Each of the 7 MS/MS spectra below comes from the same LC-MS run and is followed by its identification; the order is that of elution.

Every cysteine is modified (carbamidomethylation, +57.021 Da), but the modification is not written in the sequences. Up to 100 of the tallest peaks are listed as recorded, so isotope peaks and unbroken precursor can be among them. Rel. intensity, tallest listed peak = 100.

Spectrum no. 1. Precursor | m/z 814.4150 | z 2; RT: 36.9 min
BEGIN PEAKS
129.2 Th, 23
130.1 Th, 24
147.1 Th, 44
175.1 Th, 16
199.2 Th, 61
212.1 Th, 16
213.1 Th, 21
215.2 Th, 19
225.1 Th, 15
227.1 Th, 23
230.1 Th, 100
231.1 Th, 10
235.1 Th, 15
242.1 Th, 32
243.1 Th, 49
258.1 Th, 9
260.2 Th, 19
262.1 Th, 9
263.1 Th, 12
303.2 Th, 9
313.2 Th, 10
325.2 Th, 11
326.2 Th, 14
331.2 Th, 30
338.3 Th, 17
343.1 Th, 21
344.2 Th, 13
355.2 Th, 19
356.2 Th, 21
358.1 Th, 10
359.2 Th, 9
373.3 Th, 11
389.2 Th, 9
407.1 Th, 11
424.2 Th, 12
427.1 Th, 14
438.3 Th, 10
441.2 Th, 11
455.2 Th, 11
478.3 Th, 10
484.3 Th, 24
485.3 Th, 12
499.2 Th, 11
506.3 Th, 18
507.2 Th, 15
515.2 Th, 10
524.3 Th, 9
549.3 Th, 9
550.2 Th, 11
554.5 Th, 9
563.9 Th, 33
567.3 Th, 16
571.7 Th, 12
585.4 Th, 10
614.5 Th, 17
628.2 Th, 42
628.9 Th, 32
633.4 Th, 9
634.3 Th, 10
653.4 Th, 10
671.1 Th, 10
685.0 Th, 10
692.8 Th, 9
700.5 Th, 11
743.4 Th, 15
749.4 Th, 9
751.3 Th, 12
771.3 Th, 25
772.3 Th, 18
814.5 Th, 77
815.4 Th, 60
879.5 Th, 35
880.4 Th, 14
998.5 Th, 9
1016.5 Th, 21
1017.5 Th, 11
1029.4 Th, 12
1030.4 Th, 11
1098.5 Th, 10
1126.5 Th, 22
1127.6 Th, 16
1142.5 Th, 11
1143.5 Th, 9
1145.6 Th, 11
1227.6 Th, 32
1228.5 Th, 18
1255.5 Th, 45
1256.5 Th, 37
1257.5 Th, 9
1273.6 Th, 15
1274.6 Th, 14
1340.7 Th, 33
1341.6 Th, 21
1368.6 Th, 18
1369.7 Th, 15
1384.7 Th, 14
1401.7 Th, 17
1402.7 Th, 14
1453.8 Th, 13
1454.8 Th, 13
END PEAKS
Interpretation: LIQEQHPEEELIK + a sodium ion in place of a proton (+21.982 Da) (site open) (prob. 90%)
Taxon: Homo sapiens | Measured neutral mass: 1626.815 Da
Labelled peaks: 130.1: y1-NH3; 147.1: y1; 199.2: a2; 227.1: b2; 242.1: y2-H2O; 243.1: y2-NH3; 260.2: y2; 338.3: b3-NH3; 355.2: b3; 373.3: y3; 484.3: b4; 524.3: y4; 563.9: y9-H2O²⁺; 653.4: y5; 749.4: b6; 879.5: y7; 880.4: y7 13C; 998.5: y8-H2O; 1016.5: y8; 1017.5: y8 13C; 1255.5: b10; 1256.5: b10 13C; 1273.6: y10; 1274.6: y10 13C; 1368.6: b11; 1369.7: b11 13C; 1384.7: y11-NH3; 1401.7: y11; 1402.7: y11 13C

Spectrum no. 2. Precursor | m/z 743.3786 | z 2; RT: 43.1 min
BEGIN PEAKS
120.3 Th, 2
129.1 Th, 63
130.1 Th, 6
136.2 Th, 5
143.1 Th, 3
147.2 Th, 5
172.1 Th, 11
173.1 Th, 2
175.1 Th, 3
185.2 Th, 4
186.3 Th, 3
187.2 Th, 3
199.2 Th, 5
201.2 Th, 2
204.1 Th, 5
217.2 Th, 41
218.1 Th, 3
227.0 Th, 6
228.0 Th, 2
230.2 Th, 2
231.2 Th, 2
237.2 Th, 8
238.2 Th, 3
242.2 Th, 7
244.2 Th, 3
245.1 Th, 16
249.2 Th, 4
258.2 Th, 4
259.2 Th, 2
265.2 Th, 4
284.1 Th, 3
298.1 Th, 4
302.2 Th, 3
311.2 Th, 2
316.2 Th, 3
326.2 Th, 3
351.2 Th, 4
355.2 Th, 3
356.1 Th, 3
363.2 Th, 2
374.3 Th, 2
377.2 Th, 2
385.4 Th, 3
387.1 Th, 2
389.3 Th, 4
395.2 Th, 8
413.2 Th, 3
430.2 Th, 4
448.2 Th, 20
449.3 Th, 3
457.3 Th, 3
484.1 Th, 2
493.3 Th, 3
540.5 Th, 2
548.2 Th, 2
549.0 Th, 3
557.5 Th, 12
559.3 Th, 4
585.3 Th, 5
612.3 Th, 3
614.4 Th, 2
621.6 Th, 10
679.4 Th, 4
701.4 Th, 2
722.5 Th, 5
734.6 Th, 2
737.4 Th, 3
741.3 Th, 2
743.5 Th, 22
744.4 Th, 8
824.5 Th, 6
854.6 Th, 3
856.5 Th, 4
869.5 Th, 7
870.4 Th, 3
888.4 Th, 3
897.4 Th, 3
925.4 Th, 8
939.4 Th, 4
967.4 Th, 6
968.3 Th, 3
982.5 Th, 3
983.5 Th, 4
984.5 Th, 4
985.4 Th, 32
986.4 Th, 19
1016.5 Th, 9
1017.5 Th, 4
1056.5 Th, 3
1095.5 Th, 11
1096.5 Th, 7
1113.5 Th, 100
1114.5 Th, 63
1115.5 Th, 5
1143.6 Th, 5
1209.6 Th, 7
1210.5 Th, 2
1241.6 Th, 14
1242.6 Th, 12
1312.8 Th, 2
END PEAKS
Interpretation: MIKPFFHSLSEK, carrying a sodium ion in place of a proton (+21.982 Da) at an undetermined site (prob. 90%)
Taxon: Homo sapiens | Measured neutral mass: 1484.743 Da
Labelled peaks: 129.1: y1-H2O; 147.2: y1; 217.2: a2; 227.0: b2-H2O; 245.1: b2; 298.1: y2; 355.2: b3-H2O; 356.1: b3-NH3; 557.5: y9²⁺; 585.3: y5; 621.6: y10²⁺; 1016.5: y8; 1017.5: y8 13C; 1095.5: y9-H2O; 1113.5: y9; 1114.5: y9 13C; 1241.6: y10; 1242.6: y10 13C

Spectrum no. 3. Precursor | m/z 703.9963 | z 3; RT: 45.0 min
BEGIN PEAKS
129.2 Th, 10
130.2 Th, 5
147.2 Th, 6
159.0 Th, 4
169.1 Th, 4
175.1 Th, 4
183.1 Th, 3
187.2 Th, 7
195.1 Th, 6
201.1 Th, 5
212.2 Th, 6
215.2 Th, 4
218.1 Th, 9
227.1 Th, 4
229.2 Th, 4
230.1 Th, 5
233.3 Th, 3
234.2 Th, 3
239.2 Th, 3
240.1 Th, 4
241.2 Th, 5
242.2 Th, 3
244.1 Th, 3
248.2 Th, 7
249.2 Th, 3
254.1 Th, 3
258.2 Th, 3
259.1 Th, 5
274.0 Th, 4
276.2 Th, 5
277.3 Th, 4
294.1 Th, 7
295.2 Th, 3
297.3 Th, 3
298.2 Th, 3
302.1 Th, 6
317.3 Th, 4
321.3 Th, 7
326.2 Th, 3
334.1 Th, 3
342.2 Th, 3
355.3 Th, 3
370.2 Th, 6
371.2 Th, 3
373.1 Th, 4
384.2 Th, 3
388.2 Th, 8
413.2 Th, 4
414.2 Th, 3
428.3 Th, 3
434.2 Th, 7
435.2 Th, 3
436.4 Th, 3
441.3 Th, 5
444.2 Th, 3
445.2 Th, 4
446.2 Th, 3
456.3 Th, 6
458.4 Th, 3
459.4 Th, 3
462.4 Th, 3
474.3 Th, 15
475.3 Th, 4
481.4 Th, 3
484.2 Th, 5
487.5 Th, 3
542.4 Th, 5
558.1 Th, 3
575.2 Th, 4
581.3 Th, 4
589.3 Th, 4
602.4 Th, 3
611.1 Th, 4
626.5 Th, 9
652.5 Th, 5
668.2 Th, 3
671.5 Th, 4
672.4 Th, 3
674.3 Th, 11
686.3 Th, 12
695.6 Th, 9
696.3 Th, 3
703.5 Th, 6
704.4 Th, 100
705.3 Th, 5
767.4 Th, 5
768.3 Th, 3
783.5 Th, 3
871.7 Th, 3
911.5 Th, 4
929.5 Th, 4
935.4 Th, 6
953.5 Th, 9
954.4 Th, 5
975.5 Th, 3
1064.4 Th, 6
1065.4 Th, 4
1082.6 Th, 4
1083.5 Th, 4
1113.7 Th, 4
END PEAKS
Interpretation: QKELEN[+0.9840]GEVEGEDAFLSSK (prob. 98%)
Molecular formula: C89H140N22O37 | Taxon: Homo sapiens | Measured neutral mass: 2108.967 Da | Order not fixed by the main ion series: Q1-E8, G11-E12
Labelled peaks: 129.2: y1-H2O or b2²⁺; 147.2: y1; 229.2: a2; 234.2: y2; 239.2: b2-H2O; 240.1: b2-NH3; 321.3: y3; 434.2: y4; 435.2: y4 13C; 581.3: y5; 652.5: y6; 767.4: y7; 768.3: y7 13C; 911.5: b8-H2O; 929.5: b8; 953.5: y9; 954.4: y9 13C; 1082.6: y10

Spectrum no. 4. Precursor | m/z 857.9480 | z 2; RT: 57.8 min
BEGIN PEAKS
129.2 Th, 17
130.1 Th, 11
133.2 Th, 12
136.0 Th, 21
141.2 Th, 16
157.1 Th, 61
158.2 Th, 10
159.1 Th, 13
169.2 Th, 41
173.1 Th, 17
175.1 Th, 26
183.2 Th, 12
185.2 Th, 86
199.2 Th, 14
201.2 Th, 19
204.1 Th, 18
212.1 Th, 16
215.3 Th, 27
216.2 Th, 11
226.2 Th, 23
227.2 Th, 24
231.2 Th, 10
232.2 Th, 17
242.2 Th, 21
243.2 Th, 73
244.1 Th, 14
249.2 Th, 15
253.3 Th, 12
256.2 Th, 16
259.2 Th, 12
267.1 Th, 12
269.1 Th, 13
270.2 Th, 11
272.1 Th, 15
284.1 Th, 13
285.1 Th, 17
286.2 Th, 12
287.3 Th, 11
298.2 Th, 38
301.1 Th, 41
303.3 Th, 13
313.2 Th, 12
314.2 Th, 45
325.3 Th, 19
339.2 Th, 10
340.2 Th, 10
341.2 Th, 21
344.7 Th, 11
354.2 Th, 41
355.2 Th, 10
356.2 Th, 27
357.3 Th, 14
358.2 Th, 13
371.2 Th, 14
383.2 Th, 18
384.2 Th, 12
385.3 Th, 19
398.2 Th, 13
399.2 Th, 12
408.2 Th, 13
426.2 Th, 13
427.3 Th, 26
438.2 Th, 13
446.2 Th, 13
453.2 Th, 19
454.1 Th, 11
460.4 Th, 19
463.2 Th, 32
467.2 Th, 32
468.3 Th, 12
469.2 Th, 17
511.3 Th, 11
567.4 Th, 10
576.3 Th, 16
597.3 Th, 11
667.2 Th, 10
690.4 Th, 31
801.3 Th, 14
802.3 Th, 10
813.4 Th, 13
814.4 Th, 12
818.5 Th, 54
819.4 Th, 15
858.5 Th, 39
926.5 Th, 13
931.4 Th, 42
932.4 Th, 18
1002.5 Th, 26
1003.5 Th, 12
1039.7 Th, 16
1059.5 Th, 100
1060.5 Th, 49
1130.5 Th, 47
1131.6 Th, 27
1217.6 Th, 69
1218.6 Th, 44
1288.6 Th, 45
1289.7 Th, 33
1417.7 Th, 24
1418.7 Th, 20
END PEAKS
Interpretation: AILEASAGAIQNLCAGR (prob. 99%)
Molecular formula: C71H123N23O24S | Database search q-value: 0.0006 | Taxon: Homo sapiens | Measured neutral mass: 1713.881 Da | Order not fixed by the main ion series: A1-I2
Labelled peaks: 157.1: a2 or y1-H2O; 175.1: y1; 185.2: b2; 232.2: y2; 298.2: b3; 303.3: y3; 427.3: b4; 446.2: y4-NH3; 463.2: y4; 567.4: b6-H2O; 576.3: y5; 690.4: y6; 818.5: y7; 819.4: y7 13C; 931.4: y8; 932.4: y8 13C; 1002.5: y9; 1003.5: y9 13C; 1059.5: y10; 1060.5: y10 13C; 1130.5: y11; 1131.6: y11 13C; 1217.6: y12; 1218.6: y12 13C; 1288.6: y13; 1289.7: y13 13C; 1417.7: y14; 1418.7: y14 13C

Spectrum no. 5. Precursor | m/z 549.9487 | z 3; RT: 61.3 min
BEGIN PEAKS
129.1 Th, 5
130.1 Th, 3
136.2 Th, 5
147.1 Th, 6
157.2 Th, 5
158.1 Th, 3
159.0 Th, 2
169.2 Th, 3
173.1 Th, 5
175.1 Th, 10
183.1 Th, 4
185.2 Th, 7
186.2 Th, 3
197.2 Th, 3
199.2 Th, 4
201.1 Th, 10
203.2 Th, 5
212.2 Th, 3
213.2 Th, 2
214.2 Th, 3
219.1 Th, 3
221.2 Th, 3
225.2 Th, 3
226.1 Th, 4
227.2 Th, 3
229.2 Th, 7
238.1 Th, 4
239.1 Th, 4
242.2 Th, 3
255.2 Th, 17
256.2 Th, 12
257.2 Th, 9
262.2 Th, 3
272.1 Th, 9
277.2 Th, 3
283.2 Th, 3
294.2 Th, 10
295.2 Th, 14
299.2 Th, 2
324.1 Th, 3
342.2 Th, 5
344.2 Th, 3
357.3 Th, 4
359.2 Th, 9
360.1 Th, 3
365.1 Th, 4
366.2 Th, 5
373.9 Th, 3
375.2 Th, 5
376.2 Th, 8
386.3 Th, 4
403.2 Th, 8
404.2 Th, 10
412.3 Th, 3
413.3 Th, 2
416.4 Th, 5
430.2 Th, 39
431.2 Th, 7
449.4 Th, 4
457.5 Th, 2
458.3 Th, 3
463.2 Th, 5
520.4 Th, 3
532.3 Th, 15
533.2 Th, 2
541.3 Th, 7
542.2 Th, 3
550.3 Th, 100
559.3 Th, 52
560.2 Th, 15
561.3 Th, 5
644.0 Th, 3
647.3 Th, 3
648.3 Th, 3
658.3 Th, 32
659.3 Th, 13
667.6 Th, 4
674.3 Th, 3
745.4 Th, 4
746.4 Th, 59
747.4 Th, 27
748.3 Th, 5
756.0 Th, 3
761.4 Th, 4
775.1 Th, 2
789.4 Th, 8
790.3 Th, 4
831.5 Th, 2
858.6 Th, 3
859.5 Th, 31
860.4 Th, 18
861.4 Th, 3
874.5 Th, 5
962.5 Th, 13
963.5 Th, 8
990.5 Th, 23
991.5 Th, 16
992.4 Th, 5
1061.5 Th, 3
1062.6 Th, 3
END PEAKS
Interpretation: VFRPMDLMVEASPR (prob. 99%)
Molecular formula: C72H118N20O20S2 | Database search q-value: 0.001 | Taxon: Homo sapiens | Measured neutral mass: 1646.824 Da | Order not fixed by the main ion series: V1-R3, P4-D6
Labelled peaks: 157.2: y1-H2O; 175.1: y1; 219.1: a2; 229.2: b2-H2O; 255.2: y2-NH3; 272.1: y2; 342.2: y3-NH3; 359.2: y3; 360.1: y3 13C; 375.2: a3; 403.2: b3; 430.2: y4; 431.2: y4 13C; 541.3: y5-H2O; 559.3: y5; 560.2: y5 13C; 658.3: y6; 659.3: y6 13C; 746.4: b6; 747.4: b6 13C; 789.4: y7; 790.3: y7 13C; 859.5: b7; 860.4: b7 13C; 990.5: b8; 991.5: b8 13C

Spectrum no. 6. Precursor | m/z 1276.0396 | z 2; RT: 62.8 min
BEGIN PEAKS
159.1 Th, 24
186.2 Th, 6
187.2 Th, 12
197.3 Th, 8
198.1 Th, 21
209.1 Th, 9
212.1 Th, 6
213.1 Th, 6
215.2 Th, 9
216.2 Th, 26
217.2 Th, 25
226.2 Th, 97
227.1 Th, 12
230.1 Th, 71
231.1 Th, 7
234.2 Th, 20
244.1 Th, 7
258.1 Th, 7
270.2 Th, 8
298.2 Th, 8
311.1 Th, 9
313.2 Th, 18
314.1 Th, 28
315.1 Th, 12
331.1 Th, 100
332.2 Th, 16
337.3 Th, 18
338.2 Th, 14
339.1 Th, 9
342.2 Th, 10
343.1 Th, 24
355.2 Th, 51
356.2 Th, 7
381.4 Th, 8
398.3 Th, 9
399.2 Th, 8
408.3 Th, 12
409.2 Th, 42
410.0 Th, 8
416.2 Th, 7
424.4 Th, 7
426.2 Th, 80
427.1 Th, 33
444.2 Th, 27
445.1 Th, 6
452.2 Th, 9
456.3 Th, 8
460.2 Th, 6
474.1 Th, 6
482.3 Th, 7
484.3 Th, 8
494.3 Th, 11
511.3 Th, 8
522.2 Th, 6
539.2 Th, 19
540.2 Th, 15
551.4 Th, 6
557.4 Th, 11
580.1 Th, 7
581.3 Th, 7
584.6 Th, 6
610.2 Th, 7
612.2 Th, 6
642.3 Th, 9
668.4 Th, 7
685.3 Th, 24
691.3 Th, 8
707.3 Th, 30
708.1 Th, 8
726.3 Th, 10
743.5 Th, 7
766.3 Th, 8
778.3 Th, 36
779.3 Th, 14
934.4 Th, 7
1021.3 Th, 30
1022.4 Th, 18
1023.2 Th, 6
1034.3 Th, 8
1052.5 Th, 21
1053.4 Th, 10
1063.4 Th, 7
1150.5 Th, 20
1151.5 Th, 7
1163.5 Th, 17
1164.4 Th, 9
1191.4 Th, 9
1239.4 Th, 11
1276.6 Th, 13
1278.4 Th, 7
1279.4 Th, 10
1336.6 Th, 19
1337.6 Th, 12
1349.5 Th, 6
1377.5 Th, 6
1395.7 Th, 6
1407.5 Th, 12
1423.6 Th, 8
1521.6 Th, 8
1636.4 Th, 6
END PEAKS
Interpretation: DNLTLWTADNAGEEGGEAPQEPQS plus a sodium ion in place of a proton (+21.982 Da), site not determined (prob. 90%)
Taxon: Homo sapiens | Measured neutral mass: 2550.065 Da
Labelled peaks: 159.1: immonium W; 212.1: b2-H2O; 216.2: y2-H2O; 230.1: b2; 234.2: y2; 313.2: y3-H2O; 314.1: y3-NH3; 331.1: y3; 343.1: b3; 416.2: a4; 426.2: b4-H2O; 444.2: b4; 445.1: b4 13C; 482.3: y4; 539.2: b5-H2O; 610.2: y5; 707.3: y6; 708.1: y6 13C; 726.3: b6-NH3; 743.5: b6; 778.3: y7; 779.3: y7 13C; 1021.3: y10; 1022.4: y10 13C; 1150.5: y11; 1151.5: y11 13C; 1279.4: y12; 1336.6: y13; 1337.6: y13 13C; 1407.5: y14; 1521.6: y15

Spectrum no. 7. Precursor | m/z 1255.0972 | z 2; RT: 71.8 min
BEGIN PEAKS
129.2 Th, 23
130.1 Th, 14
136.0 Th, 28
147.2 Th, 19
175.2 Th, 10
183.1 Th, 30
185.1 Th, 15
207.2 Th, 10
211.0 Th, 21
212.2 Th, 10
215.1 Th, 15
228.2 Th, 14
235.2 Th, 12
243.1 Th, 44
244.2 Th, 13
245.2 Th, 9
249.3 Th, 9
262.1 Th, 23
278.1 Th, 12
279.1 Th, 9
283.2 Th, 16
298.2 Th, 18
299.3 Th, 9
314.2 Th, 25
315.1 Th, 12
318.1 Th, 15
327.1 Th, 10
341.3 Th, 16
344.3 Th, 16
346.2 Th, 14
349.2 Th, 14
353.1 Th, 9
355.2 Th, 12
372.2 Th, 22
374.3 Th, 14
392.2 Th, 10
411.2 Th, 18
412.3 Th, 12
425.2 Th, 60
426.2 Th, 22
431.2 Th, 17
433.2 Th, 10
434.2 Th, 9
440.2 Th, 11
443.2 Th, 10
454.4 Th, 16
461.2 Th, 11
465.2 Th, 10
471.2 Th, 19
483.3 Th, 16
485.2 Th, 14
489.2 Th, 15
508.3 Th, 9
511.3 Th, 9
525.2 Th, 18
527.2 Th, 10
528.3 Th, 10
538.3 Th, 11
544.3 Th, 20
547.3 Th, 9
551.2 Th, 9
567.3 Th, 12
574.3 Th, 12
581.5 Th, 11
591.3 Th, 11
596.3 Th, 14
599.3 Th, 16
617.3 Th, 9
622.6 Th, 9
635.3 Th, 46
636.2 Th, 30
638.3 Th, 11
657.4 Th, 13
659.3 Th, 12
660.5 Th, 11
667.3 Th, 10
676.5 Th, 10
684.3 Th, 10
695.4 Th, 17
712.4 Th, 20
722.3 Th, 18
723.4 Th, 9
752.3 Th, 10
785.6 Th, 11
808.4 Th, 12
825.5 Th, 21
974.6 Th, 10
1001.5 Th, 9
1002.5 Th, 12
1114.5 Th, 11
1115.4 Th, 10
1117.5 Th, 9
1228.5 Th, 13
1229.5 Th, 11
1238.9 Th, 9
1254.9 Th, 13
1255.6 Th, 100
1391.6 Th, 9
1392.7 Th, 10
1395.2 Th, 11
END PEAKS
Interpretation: IEAYNICHLNYFTFSPIYDK isolated at M+1 (prob. 98%)
Molecular formula: C118H166N26O33S | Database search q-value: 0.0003 | Taxon: Homo sapiens | Measured neutral mass: 2508.180 Da (M+1 peak) | Order not fixed by the main ion series: I1-E2, Y4-N5, I6-H8, F12-F14
Labelled peaks: 129.2: y1-H2O; 136.0: immonium Y; 147.2: y1; 215.1: a2; 243.1: b2; 262.1: y2; 314.2: b3; 425.2: y3; 426.2: y3 13C; 538.3: y4; 574.3: b5-NH3; 591.3: b5; 617.3: y5-H2O; 635.3: y5; 676.5: a6; 722.3: y6; 723.4: y6 13C; 1001.5: b8; 1114.5: b9; 1117.5: y9; 1228.5: b10; 1229.5: b10 13C; 1391.6: b11

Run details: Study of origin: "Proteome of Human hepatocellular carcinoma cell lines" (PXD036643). Species sampled: Homo sapiens. Cells lysed in T-PER with sonication, FASP trypsin digestion, high-pH reversed-phase tip fractionation into six fractions; nanoLC C18 80-min gradient on Orbitrap Fusion Lumos, DDA with HCD and ion-trap MS2. Sample conditions: run type: fraction series; strain: HCCLM3; material: cultured cells; health: hepatocellular carcinoma; medium: DMEM with 10% fetal bovine serum; extract: whole-cell lysate tryptic peptides, high-pH reversed-phase fractionated; fraction: 1. Digestion of the proteins employed trypsin. The fragmentation method was HCD. Low-resolution MS/MS; allow 0.5 m/z on fragment masses.